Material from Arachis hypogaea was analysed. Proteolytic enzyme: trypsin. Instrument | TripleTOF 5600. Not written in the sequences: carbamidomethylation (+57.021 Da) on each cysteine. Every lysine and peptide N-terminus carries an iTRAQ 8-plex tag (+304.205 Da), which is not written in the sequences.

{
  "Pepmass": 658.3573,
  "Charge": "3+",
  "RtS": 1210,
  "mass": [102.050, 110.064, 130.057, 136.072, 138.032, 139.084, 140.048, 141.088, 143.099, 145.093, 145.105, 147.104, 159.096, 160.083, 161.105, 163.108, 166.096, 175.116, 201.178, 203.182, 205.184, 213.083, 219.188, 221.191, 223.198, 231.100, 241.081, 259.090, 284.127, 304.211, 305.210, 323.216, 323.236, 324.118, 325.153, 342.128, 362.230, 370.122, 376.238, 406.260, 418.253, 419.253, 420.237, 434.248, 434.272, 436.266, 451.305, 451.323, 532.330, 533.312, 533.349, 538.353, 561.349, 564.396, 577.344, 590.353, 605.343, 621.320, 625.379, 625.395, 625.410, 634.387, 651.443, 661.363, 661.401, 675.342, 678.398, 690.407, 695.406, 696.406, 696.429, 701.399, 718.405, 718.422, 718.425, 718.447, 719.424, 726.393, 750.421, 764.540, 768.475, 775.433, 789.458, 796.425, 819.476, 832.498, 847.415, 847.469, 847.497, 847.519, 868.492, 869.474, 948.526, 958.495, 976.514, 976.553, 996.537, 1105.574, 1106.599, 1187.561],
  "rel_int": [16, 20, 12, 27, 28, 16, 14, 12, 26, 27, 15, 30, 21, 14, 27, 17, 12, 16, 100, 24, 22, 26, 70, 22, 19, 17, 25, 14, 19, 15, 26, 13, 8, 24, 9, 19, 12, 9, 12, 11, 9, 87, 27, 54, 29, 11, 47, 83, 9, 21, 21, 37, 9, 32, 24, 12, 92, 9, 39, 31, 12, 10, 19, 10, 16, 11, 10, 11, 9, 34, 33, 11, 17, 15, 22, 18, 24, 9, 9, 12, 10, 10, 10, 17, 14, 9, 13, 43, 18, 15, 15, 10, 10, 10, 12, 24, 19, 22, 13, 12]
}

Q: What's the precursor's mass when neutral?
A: It is 1972.050 Da, since (m/z − 1.00728) × 3 gives that value.

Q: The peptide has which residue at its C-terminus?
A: Residue: lysine (K).

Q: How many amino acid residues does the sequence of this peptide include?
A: The peptide is 12 residues long.

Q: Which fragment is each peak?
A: 419.253 b1; 451.323 y1; 538.353 y2; 577.344 a2; 605.343 b2; 625.379 y3; 678.398 y4-H2O; 696.429 y4; 701.399 b3-NH3; 718.422 b3; 750.421 y5-NH3; 819.476 a4; 847.469 b4; 868.492 y6; 958.495 b5-H2O; 976.514 b5; 1105.574 b6

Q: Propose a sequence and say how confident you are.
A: NWLEEETAASSK (almost certain)